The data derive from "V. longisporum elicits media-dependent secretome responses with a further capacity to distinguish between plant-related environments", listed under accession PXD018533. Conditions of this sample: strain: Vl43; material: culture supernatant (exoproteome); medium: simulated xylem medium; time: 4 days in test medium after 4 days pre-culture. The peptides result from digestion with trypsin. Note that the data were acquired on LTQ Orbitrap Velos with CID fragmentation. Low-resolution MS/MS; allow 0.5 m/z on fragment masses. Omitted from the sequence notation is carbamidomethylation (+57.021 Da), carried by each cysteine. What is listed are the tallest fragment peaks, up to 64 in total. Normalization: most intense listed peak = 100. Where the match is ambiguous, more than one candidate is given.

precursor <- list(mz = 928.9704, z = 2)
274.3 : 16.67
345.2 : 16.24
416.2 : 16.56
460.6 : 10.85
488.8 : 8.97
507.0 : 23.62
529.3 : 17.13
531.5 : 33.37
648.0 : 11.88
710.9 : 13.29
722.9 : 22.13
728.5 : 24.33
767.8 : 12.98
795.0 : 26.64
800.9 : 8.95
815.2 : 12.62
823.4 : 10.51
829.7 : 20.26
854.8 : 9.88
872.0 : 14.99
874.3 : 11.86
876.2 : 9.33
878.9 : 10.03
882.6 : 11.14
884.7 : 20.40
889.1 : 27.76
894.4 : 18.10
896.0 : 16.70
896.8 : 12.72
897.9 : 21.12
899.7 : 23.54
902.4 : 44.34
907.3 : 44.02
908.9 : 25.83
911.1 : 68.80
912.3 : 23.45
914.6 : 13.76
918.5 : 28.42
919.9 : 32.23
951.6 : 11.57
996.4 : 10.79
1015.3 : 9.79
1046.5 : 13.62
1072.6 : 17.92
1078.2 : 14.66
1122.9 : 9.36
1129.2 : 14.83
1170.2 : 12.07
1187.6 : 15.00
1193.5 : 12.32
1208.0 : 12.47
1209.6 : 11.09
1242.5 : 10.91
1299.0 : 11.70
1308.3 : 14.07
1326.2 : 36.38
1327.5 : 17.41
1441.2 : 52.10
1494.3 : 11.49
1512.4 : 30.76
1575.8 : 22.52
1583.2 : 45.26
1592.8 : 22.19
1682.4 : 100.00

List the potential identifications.
[Acetyl]-SYTLYDGSVTQALAAVR (prob. 99%)

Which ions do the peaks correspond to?
y3 345.2 | y4 416.2 | b4-18 488.8 | b4 507.0 | y5 529.3 | b8-18 911.1 | b8-18 isotope 912.3 | precursor-18^2+ 919.9 | y10 1015.3 | y11 1072.6 | b10 1129.2 | y12 1187.6 | b13 1441.2 | b14 1512.4 | b16 1682.4

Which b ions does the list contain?
b4, b10, b13, b14 and b16.

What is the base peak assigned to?
For m/z 1682.4, the assignment is b16: the first 16 residues (SYTLYDGSVTQALAAV), charge 1+.

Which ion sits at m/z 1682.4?
mz=1682.4; ion=b16; description=the first 16 residues (SYTLYDGSVTQALAAV), charge 1+